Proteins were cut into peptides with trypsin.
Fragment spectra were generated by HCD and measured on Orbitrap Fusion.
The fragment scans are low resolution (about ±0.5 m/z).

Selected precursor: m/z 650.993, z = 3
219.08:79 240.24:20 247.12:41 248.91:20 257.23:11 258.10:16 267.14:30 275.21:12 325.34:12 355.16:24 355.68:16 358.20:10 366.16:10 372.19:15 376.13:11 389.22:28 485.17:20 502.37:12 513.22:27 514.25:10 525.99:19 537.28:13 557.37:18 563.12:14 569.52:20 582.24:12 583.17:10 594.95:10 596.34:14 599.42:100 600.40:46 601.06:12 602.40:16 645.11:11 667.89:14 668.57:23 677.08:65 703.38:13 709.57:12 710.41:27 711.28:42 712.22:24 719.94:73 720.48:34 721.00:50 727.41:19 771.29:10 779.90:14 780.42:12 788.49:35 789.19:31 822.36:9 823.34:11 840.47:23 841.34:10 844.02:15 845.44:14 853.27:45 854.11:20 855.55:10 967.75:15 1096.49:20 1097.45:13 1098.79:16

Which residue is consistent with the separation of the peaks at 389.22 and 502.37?
The gap is 113.15, which matches leucine or isoleucine (L/I), residue mass 113.08.

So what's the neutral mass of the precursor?
A neutral mass of 1949.957 Da follows from (m/z − 1.00728) × 3.

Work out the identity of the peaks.
599.42  y5
219.08  a2
719.94  y12++
677.08  b11++
600.40  y5 M+1
853.27  y14++ or b7
247.12  b2
788.49  y13++
389.22  y3
513.22  b4
710.41  y6-NH3
1096.49  b9
727.41  y6
258.10  y2-NH3
372.19  y3-NH3
667.89  b11-H2O++
1097.45  b9 M+1
275.21  y2
502.37  y4
257.23  b4++ or y2-H2O
645.11  prec-H2O+++
376.13  b3
855.55  y7
514.25  b4 M+1
358.20  b3-H2O

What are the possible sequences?
1. FVEHPENNEKQPLNQK [99%]

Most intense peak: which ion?
The peak at m/z 599.42 is the ion y5, which here means the last 5 residues (PLNQK), charge 1+.

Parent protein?
Vesicle-associated protein 4-1 (PVA41, Q1ECE0), residues 143 to 158; number of other genes with the same peptide: 3.